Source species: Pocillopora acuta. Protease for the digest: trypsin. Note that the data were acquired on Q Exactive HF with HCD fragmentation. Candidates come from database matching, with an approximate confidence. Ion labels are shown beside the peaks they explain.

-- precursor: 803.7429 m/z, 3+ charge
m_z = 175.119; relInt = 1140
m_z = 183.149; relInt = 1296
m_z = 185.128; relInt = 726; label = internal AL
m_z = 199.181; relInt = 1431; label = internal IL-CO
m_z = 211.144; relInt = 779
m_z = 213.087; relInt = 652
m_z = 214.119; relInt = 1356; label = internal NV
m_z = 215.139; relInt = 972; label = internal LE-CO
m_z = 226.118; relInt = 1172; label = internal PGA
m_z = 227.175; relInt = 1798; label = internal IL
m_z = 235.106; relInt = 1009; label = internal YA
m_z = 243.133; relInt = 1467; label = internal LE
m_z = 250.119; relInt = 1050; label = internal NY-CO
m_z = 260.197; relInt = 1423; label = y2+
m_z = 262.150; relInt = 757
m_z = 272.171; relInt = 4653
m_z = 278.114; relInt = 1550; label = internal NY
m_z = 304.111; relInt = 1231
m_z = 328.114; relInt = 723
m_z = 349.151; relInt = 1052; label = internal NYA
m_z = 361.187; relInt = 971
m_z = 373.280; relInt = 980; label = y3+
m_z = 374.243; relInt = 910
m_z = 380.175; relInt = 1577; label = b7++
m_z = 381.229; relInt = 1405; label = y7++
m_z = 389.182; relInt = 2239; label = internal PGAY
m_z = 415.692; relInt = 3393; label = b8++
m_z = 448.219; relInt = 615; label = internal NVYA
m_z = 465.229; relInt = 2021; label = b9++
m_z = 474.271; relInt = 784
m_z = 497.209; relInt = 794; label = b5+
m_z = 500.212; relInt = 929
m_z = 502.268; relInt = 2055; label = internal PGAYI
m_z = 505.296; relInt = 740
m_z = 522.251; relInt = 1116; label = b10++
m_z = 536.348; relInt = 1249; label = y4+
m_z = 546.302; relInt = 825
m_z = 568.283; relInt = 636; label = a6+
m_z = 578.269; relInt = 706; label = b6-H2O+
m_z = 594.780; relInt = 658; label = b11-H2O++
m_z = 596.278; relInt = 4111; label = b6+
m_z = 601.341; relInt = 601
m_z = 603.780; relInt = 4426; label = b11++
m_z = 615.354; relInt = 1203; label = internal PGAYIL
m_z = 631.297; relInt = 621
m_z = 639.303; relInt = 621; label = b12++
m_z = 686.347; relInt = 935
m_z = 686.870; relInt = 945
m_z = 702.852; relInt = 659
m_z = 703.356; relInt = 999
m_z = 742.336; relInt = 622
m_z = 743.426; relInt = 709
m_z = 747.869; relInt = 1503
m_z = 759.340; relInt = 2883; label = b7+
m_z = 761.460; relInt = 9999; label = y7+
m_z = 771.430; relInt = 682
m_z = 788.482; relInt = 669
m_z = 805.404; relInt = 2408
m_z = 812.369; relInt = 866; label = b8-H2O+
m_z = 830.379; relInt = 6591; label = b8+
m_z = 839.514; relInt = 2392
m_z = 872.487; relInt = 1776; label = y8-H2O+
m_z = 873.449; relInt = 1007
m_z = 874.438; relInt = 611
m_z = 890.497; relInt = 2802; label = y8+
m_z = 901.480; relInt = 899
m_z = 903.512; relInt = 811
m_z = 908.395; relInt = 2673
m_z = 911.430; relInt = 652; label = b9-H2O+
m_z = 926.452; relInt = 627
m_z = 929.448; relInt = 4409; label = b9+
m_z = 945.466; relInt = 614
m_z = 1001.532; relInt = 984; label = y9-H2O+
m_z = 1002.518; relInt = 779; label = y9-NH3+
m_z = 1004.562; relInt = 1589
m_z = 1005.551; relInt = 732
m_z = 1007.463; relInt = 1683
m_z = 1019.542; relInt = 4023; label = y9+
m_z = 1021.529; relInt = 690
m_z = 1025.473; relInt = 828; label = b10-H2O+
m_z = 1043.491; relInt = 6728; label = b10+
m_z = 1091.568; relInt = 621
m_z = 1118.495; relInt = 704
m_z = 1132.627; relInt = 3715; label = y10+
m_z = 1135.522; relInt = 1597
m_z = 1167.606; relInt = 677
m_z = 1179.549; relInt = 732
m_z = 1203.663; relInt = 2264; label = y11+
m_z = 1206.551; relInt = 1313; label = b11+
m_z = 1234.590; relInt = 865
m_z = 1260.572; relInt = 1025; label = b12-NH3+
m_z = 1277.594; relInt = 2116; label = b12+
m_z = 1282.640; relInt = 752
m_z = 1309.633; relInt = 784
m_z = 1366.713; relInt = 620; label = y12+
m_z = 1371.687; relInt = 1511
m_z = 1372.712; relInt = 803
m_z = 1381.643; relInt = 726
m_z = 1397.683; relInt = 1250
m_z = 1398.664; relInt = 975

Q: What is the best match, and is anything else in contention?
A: HTGSNVYAVNYALEEPGAYILK 0.99

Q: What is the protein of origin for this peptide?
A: Calponin-homology (CH) domain-containing protein (pdam_00020414, A0A3M6UWJ8, Pocillopora damicornis), residues 3080 to 3101; it is shared, with other genes numbering 1.

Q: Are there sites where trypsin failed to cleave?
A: No missed sites.

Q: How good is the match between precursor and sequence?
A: Calc. m/z 803.7410, error +2.3 ppm.

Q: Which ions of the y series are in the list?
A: y2, y3, y4, y7, y8, y9, y10, y11 and y12.